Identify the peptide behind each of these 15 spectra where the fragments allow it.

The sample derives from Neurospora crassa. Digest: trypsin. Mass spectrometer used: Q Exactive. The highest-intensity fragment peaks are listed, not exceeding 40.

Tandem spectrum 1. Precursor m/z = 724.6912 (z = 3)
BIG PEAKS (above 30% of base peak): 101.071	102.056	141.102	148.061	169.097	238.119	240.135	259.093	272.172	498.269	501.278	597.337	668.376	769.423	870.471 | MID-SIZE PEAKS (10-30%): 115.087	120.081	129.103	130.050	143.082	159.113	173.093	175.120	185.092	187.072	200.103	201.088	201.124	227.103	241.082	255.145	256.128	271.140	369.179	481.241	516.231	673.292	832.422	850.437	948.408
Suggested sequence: LGPSS(ph)PSLEPASVTTAVPEPR
Certainty: 0.55
Other contenders: LGPSSPS(ph)LEPASVTTAVPEPR - 0.15; LGPS(ph)SPSLEPASVTTAVPEPR - 0.15
The peaks do not settle the modification site.
Protein: BRCT domain-containing protein (NCU08879, Q7S757) | Location: 238-258
Fragment assignments (first sequence):
y1: 175.120
y2: 272.172
y4: 498.269
y5: 597.337
y6: 668.376
y7: 769.423
y8: 870.471
b9: 948.408
y2-NH3: 255.145
y4-NH3: 481.241
b9-H3PO4: 850.437
int PAS-H2O: 238.119
int PAS: 256.128
imm(E): 102.056

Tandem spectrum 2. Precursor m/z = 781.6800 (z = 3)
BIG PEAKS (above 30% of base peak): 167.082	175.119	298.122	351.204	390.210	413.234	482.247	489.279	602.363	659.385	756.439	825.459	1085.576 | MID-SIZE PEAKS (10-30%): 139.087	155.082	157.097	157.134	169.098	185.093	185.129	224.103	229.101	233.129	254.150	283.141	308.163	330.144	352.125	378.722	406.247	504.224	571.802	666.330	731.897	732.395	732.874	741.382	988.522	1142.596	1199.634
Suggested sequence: AIS(ph)PMPSPANGGPYS(ph)PGLVSQR
Certainty: 0.95
Precursor error: +0.6 ppm | Protein: Glucan synthesis regulatory protein (cot-2, P38678) | Location: 76-97 | Stretches of unproven order: A1-I2, P4-S15, S20-Q21
Fragment assignments:
y1: 175.119
y3: 390.210
y4: 489.279
y5: 602.363
y6: 659.385
y7: 756.439
y7^2: 378.722
b2: 185.129
b3: 352.125
y8-H3PO4: 825.459
y8-H3PO4^2: 413.234
y9-H3PO4: 988.522
y10-H3PO4: 1085.576
y11-H3PO4: 1142.596
y11-H3PO4^2: 571.802
y15-H3PO4^2: 741.382
b3-H3PO4: 254.150
b4-H3PO4: 351.204
b5-H3PO4: 482.247
b7-H3PO4: 666.330
a2: 157.134
int GP: 155.082
int PS-CO: 157.097
int PS-H2O: 167.082
int PA: 169.098
int PS: 185.093
int PM: 229.101
int PAN: 283.141

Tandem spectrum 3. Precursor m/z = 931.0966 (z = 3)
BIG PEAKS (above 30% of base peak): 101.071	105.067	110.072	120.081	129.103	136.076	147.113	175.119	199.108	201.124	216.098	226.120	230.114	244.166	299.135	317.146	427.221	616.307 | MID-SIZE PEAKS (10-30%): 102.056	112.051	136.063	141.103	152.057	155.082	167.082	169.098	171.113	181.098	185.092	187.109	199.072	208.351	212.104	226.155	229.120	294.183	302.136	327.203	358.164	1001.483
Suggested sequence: SQTFPTLDLEYLNQQESGDSLT(ph)PK
Certainty: 0.30
Other contenders: SQTFPTLDLEYLNQQES(ph)GDSLTPK - 0.25
The peaks do not settle the modification site.
Fragment assignments (first sequence):
y1: 147.113
y2: 244.166
b2: 216.098
b3: 317.146
y1-H2O: 129.103
y2-H2O: 226.155
y3-H3PO4: 327.203
b2-NH3: 199.072
b3-H2O: 299.135
int DLE: 358.164
int PTLD: 427.221
imm(Q): 101.071
imm(E): 102.056
imm(F): 120.081
imm(Y): 136.076

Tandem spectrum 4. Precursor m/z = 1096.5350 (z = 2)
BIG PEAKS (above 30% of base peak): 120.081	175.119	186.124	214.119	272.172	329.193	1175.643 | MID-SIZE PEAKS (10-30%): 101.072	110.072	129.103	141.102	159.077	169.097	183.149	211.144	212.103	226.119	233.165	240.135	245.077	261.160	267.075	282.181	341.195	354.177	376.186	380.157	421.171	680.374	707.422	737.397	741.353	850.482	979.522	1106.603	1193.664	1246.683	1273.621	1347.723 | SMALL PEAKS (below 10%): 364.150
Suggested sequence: NVGTFDLTAPVELGPLES(ph)PR
Certainty: 0.99
Precursor error: -0.4 ppm | Protein: PAP2 domain-containing protein (NCU05941, V5IL37) | Location: 325-344 | Stretches of unproven order: N1-V2, G3-A9, P10-S18
Fragment assignments:
y1: 175.119
y2: 272.172
y11: 1273.621
b2: 214.119
y3-H3PO4: 341.195
y6-H3PO4: 680.374
y7-H3PO4: 737.397
y8-H3PO4: 850.482
y9-H3PO4: 979.522
y11-H3PO4: 1175.643
y12-H3PO4: 1246.683
y13-H3PO4: 1347.723
b4-H2O: 354.177
a2: 186.124
int AP-CO: 141.102
int GT: 159.077
int AP: 169.097
int PL-CO: 183.149
int PL: 211.144
int TFD: 364.150
int FDL: 376.186
int GTFD: 421.171
imm(F): 120.081

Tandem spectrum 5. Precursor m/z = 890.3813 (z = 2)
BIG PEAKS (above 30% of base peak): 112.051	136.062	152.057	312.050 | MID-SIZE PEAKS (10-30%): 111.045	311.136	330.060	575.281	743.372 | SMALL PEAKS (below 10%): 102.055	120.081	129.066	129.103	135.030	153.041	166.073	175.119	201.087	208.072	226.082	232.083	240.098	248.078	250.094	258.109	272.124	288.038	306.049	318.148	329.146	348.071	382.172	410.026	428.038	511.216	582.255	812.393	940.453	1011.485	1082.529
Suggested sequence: EQAAEAAAQS(ph)PAPSTDR
Certainty: 0.99
Precursor error: +0.5 ppm | Protein: Kinase (NCU06315, V5IMA3) | Location: 104-120 | Stretches of unproven order: E1-Q2, A4-S10, P11-A12, P13-D16
Fragment assignments:
y1: 175.119
y5: 575.281
y7: 743.372
b2: 258.109
b3: 329.146
y8-H3PO4: 812.393
y9-H3PO4: 940.453
y10-H3PO4: 1011.485
y11-H3PO4: 1082.529
b2-H2O: 240.098
b3-H2O: 311.136
b4-H2O: 382.172
b5-H2O: 511.216
b6-H2O: 582.255
a1: 102.055

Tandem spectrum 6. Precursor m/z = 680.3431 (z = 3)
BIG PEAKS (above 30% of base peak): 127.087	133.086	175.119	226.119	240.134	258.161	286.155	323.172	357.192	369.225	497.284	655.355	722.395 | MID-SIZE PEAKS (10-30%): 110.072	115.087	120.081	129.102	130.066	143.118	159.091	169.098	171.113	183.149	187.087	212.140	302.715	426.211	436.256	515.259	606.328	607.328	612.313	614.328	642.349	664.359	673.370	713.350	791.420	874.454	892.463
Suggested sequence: VWAVSAPPQLTS(ph)PQPGPAR
Certainty: 0.85
Precursor error: +1.8 ppm | Protein: Striatin Pro11 (ham-3, Q7SCF4) | Location: 601-619 | Stretches of unproven order: V1-W2, V4-A6, P7-S12, P13-Q14, P15-A18
Fragment assignments:
y1: 175.119
y5: 497.284
y7: 722.395
y13^2: 713.350
b2: 286.155
b3: 357.192
b6: 614.328
y8-H3PO4: 791.420
y9-H3PO4: 892.463
y13-H3PO4^2: 664.359
a2: 258.161
int AV-CO: 143.118
int AP: 169.098
int AV: 171.113
int PQ: 226.119
int PPQ: 323.172
int PPQL: 436.256
imm(W): 159.091

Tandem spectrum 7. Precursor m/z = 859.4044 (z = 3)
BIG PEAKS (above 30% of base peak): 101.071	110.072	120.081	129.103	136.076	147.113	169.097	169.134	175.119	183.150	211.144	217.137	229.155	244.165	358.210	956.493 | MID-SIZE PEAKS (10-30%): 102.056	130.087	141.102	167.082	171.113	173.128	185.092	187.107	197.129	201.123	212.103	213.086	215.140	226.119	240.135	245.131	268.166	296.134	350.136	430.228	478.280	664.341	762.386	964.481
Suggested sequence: LETKTS(ph)DVSFDVPLTSSISMPNK
Certainty: 0.25
Other contenders: LET(ph)KTSDVSFDVPLTSSISMPNK - 0.10; LETKT(ph)SDVSFDVPLTSSISMPNK - 0.10; LETKTSDVS(ph)FDVPLTSSISMPNK - 0.10
The peaks do not settle the modification site.
Fragment assignments (first sequence):
y1: 147.113
y3: 358.210
y4^2: 245.131
y9: 964.481
y1-H2O: 129.103
y1-NH3: 130.087
a2: 215.140
int SFD: 350.136
imm(E): 102.056
imm(F): 120.081

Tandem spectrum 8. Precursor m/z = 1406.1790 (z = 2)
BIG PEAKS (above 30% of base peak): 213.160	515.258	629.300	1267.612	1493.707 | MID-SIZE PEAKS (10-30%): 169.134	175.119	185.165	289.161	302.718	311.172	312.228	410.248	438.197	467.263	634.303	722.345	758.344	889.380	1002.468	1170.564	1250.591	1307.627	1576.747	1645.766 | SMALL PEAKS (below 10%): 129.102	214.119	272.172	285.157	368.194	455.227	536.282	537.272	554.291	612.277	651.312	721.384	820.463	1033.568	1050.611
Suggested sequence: VLVANSGPVNVST(ph)PEPPALMENPENR
Certainty: 0.90
Other contenders: VLVANSGPVNVS(ph)TPEPPALMENPENR - 0.05
The peaks do not settle the modification site.
Precursor error: +4.4 ppm | Protein: Amidophosphoribosyltransferase (ad-7, F5HFP2) | Location: 510-535 | Stretches of unproven order: V1-L2, A4-T13, P14-E15, P17-A18, P23-E24
Fragment assignments (first sequence):
y1: 175.119
y2: 289.161
y4: 515.258
y5: 629.300
y6: 758.344
y7: 889.380
y8: 1002.468
y10: 1170.564
y11: 1267.612
y13: 1493.707
b2: 213.160
b3: 312.228
y5-NH3: 612.277
y11-NH3: 1250.591
y14-H3PO4: 1576.747
b8-NH3: 721.384
b9-NH3: 820.463
b11-NH3: 1033.568
a2: 185.165
int VN: 214.119
int VAN: 285.157
int PVN: 311.172
int GPVN: 368.194

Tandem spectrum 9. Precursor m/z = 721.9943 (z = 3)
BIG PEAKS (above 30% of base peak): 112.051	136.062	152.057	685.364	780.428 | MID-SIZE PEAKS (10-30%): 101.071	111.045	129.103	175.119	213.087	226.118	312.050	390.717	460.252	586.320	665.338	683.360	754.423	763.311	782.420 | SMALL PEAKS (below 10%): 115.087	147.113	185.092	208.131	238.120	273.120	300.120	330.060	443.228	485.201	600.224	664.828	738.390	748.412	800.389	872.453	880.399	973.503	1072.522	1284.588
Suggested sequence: S(ph)RPSTATVPDSNADPQPSTR
Certainty: 0.40
Other contenders: SRPS(ph)TATVPDSNADPQPSTR - 0.30; SRPST(ph)ATVPDSNADPQPSTR - 0.15
The peaks do not settle the modification site.
Protein: Anucleate primary sterigmata protein B (NCU17239, V5IMM0) | Location: 13-32
Fragment assignments (first sequence):
y1: 175.119
y4: 460.252
y6: 685.364
y7: 800.389
y10: 1072.522
y12: 1284.588
b8: 880.399
y4-NH3: 443.228
b7-H3PO4: 683.360
b7-H2O: 763.311
b8-H3PO4: 782.420
int SNA: 273.120
int PDS: 300.120
int PDSNA: 485.201
int PDSNAD: 600.224
imm(Q): 101.071

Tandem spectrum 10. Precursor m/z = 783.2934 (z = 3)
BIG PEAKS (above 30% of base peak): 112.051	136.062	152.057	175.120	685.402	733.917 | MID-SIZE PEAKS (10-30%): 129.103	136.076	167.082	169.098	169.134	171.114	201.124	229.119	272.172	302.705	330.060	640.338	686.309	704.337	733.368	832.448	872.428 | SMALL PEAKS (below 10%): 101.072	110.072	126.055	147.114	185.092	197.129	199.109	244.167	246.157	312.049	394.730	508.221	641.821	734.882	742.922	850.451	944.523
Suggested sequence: GSSS(ph)NMYQGGGGSGAVS(ph)PVDM(ox)AR
Certainty: 0.15
Other contenders: GSS(ph)SNMYQGGGGSGAVS(ph)PVDM(ox)AR - 0.15; GS(ph)SSNMYQGGGGSGAVS(ph)PVDM(ox)AR - 0.15; GSSSNMYQGGGGS(ph)GAVS(ph)PVDM(ox)AR - 0.10
The peaks do not settle the modification site.
Fragment assignments (first sequence):
y1: 175.120
y2: 246.157
y4: 508.221
y6: 704.337
y6-CH4SO: 640.338
y8-H3PO4: 872.428
imm(Q): 101.072
imm(Y): 136.076

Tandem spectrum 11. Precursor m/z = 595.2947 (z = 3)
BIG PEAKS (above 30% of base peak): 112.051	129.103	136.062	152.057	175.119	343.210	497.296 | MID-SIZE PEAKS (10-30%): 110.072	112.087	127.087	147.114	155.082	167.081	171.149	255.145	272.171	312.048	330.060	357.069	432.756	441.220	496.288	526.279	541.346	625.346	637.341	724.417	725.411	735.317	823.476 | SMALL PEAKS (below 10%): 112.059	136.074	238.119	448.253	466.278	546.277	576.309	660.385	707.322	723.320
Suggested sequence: TNRS(ph)PVKVVVNS(ph)PAR
Certainty: 0.85
Other contenders: T(ph)NRSPVKVVVNS(ph)PAR - 0.15
The peaks do not settle the modification site.
Precursor error: +4.5 ppm | Protein: CENP-C homolog (cen-c, Q7RV28) | Location: 113-127 | Stretches of unproven order: T1-V6, K7-V9, V10-S12, P13-A14
Fragment assignments (first sequence):
y1: 175.119
y3: 343.210
y6: 723.320
b6: 735.317
y5-H3PO4: 526.279
y6-H3PO4: 625.346
y7-H3PO4: 724.417
y8-H3PO4: 823.476
b4-H3PO4: 441.220
b6-H3PO4: 637.341
b8-H3PO4^2: 432.756
a6: 707.322
imm(R-NH3): 112.087

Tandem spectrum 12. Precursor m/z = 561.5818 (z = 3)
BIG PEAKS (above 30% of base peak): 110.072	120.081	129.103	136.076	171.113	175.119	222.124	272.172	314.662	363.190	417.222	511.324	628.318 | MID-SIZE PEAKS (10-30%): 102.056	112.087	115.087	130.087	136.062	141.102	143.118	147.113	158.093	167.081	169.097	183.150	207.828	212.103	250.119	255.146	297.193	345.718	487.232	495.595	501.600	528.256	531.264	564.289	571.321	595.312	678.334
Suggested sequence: AAS(ph)FAGIGSYNFGQGR
Certainty: 0.45
Other contenders: AASFAGIGSY(ph)NFGQGR - 0.25; AASFAGIGS(ph)YNFGQGR - 0.20
The peaks do not settle the modification site.
Protein: Conidial development protein fluffy (fl, O13360) | Location: 142-157
Fragment assignments (first sequence):
y1: 175.119
y4: 417.222
y5: 564.289
y6: 678.334
y1-NH3: 158.093
b3-H3PO4: 212.103
b6-H3PO4: 487.232
a2: 115.087
imm(R-NH3): 112.087
imm(F): 120.081
imm(Y): 136.076

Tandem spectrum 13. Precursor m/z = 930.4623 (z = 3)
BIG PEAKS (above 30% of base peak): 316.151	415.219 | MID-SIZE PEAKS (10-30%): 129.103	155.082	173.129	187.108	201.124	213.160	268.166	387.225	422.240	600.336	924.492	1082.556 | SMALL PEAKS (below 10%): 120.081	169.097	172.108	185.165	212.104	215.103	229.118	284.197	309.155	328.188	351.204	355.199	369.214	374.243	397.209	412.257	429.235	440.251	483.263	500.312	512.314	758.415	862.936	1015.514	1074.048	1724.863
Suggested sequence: SLDVIPGLTAPNSTAGS(ph)ISGRDPEKQV
Certainty: 0.45
Other contenders: SLDVIPGLTAPNS(ph)TAGSISGRDPEKQV - 0.25; SLDVIPGLTAPNST(ph)AGSISGRDPEKQV - 0.20
The peaks do not settle the modification site.
Protein: Ammonium transporter (NCU01065, Q1K8A3) | Location: 455-481
Fragment assignments (first sequence):
y3: 374.243
y5: 600.336
y9: 1015.514
b2: 201.124
b3: 316.151
b4: 415.219
y2-NH3: 229.118
y17-H3PO4: 1724.863
y17-H3PO4^2: 862.936
y22-H3PO4^2: 1082.556
b4-H2O: 397.209
a2: 173.129
a4: 387.225
int PG: 155.082
int AP: 169.097
int VI-CO: 185.165
int DV-CO: 187.108
int PN: 212.104
int VI: 213.160
int DV: 215.103
int IPG: 268.166
int LDV: 328.188
int PEK: 355.199
int PGLT: 369.214
int PGLTA: 440.251

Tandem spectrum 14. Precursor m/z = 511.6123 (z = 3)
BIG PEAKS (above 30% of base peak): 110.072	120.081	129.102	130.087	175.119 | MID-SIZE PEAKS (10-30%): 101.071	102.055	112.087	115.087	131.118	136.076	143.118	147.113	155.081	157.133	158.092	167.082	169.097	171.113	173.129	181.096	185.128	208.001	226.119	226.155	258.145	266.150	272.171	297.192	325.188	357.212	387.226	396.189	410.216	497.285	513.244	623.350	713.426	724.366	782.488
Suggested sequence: VATRS(ph)PKPGAVLEK
Certainty: 0.80
Other contenders: VAT(ph)RSPKPGAVLEK - 0.10
The peaks do not settle the modification site.
Protein: PhoD-like phosphatase domain-containing protein (NCU03220, V5IQP6) | Location: 697-710
Fragment assignments (first sequence):
y1: 147.113
y7: 713.426
y7^2: 357.212
b2: 171.113
y1-H2O: 129.102
y1-NH3: 130.087
y2-H2O: 258.145
b5-H3PO4: 497.285
a2: 143.118
imm(E): 102.055
imm(R-NH3): 112.087

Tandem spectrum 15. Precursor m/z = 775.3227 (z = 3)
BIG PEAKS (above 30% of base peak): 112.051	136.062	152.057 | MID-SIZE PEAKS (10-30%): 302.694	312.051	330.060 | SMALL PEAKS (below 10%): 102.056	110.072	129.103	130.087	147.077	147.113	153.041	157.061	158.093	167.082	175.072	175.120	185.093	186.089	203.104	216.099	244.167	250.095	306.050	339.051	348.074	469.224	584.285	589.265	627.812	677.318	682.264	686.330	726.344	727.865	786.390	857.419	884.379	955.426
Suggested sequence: SSEERPPTATTNATTMS(ph)AS(ph)PK
Certainty: 0.35
Other contenders: SSEERPPT(ph)ATTNATTMSAS(ph)PK - 0.15; SSEERPPTATTNAT(ph)TMSAS(ph)PK - 0.05
The peaks do not settle the modification site.
Fragment assignments (first sequence):
y1: 147.113
y2: 244.167
b2: 175.072
b5: 589.265
y1-H2O: 129.103
y1-NH3: 130.087
y6-H3PO4: 682.264
b2-H2O: 157.061
b9-H2O^2: 469.224
a2: 147.077
imm(E): 102.056